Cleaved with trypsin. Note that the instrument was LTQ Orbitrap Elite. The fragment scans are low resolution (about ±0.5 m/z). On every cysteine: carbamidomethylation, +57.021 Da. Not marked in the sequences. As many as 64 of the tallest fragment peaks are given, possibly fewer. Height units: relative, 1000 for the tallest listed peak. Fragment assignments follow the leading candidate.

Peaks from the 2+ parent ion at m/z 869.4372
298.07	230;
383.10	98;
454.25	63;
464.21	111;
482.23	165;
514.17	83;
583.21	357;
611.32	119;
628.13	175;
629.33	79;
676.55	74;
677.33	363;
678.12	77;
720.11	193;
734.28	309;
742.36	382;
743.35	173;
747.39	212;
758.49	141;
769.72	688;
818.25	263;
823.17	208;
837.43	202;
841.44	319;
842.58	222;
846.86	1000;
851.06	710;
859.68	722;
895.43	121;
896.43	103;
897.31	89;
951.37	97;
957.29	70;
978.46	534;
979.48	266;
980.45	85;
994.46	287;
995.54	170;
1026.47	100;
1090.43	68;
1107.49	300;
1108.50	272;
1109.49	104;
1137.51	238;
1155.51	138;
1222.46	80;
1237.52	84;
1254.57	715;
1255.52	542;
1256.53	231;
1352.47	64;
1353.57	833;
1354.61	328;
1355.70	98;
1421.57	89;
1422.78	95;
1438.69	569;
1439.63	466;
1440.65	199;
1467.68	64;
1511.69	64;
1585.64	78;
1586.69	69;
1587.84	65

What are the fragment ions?
y8	1026.47
y8^2	514.17
y11	1353.57
y11^2	677.33
y13	1511.69
b5	482.23
b8	841.44
y13-H2O^2	747.39
b5-H2O	464.21
b9-H2O	951.37
a5	454.25
y5 or b6	583.21
b10-H2O or y9-H2O	1137.51
y9 or b10	1155.51
b8 isotope	842.58
y11 isotope	1354.61

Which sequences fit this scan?
#1 LLGTPTEEQWPSM[Oxidation]TK[Label:2H(4)] (98%)

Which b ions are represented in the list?
b5 and b8.

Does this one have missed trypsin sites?
Zero missed sites.

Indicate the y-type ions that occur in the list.
y8, y11 and y13.